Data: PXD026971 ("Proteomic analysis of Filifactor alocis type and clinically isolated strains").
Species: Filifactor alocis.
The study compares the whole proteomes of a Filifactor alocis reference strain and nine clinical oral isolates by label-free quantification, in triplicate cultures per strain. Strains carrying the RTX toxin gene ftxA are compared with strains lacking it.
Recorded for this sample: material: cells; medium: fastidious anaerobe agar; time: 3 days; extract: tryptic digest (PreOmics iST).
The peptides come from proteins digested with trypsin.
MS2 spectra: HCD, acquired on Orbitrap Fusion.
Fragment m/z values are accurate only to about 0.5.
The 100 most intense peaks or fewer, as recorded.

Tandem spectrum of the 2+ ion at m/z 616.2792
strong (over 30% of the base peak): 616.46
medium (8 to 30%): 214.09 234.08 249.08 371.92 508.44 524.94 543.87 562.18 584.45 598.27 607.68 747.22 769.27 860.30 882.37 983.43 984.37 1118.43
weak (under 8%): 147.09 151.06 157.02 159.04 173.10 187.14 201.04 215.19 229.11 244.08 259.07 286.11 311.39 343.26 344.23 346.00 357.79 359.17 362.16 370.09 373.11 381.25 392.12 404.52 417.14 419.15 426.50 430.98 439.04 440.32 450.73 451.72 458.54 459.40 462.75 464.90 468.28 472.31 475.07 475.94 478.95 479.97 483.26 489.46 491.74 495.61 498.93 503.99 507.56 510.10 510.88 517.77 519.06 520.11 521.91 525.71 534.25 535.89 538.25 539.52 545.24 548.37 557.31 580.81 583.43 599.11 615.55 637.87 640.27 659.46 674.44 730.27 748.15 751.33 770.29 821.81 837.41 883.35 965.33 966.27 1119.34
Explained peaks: 147.09 (y1 +K) | 234.08 (y2 +S) | 362.16 (y3 +Q) | 640.27 (y5 +DY) | 769.27 (y6 +E) | 882.37 (y7 +L) | 983.43 (y8 +T) | 249.08 (b2 +TM[Oxidation]) | 751.33 (y6-H2O) | 770.29 (y6 iso1) | 883.35 (y7 iso1) | 984.37 (y8 iso1)
Likeliest peptide: TM[Oxidation]TLEDYQSK
P(correct): 0.99
Modifications: oxidation on M2
Error: +0.0 ppm
Explained intensity: 17%
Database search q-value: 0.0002
Source protein: Lipoprotein (HMPREF0389_00927, D6GQF2)
Protein positions: 57-66
Order taken from the database: T1-M2, D6-Y7